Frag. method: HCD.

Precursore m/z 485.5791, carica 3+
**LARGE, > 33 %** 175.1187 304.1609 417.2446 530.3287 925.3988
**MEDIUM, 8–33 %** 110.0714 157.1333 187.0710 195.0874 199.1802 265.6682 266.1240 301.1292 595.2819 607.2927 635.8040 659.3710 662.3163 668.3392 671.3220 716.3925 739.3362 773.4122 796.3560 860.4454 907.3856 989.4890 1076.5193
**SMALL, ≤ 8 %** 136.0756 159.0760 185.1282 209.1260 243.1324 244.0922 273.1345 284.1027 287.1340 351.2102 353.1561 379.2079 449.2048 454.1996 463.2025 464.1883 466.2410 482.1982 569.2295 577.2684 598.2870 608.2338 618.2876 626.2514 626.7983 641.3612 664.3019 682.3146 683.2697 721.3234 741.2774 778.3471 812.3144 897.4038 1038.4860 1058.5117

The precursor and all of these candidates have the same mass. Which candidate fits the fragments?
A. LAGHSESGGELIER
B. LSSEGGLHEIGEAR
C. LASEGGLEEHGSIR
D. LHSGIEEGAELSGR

LAGHSESGGELIER, candidate A. Ion matches (b and y): 25 for A, 2 for B, 4 for C and 2 for D.

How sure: 0.99
Explained peaks:
110.0714,Imm-H
157.1333,a2
159.0760,int. GE-CO
175.1187,y1
185.1282,b2
187.0710,int. GE
195.0874,int. GH
209.1260,y3++
243.1324,int. EL
244.0922,int. GGE
265.6682,y4++
266.1240,int. AGH
287.1340,y2-NH3
304.1609,y2
351.2102,a4
353.1561,int. AGHS
379.2079,b4
417.2446,y3
454.1996,b10-H2O++
463.2025,b10++
466.2410,b5
530.3287,y4
577.2684,b6-H2O
595.2819,b6
598.2870,y11-H2O++
607.2927,y11++
626.7983,y12-H2O++
635.8040,y12++
641.3612,y5-H2O
659.3710,y5
662.3163,y13-H2O++
664.3019,b7-H2O
671.3220,y13++
682.3146,b7
716.3925,y6
721.3234,b8-H2O
739.3362,b8
773.4122,y7
778.3471,b9-H2O
796.3560,b9
860.4454,y8
897.4038,a10
907.3856,b10-H2O
925.3988,b10
989.4890,y9
1038.4860,b11
1058.5117,y10-H2O
1076.5193,y10